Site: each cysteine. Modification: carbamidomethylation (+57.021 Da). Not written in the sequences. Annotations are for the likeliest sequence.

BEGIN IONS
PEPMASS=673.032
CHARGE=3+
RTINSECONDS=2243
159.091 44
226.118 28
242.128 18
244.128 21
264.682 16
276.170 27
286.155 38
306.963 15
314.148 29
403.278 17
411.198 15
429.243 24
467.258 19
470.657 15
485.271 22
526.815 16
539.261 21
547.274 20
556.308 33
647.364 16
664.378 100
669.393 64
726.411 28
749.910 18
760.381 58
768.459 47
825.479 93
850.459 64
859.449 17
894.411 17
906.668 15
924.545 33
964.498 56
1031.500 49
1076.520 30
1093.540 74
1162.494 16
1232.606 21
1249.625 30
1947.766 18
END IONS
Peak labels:
m/z 159.091: immonium W
m/z 244.128: internal-DK
m/z 276.170: internal-FK
m/z 467.258: b5-H2O
m/z 485.271: b5
m/z 547.274: y9^2
m/z 556.308: b6
m/z 664.378: y6
m/z 669.393: b7
m/z 768.459: b8
m/z 825.479: b9
m/z 850.459: y7
m/z 924.545: b10
m/z 964.498: y8
m/z 1076.520: y9-NH3
m/z 1093.540: y9
m/z 1232.606: y11-NH3
m/z 1249.625: y11
Shortlist:
1. GADKIALVGVENWGANFKK [99%]
Mods: none; Theoretical neutral mass: 2016.0793 Da; Bond coverage: 9 of 18; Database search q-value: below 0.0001; Organism: Flavobacterium johnsoniae; Order not shown by the fragments: G1-I5, G14-K19

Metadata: The analysed material came from Flavobacterium johnsoniae UW101. Sample conditions: strain: UW101; extract: SDS-PAGE gel bands, trypsin digest. Digestion protease: trypsin. For these measurements the instrument was Orbitrap Fusion Lumos.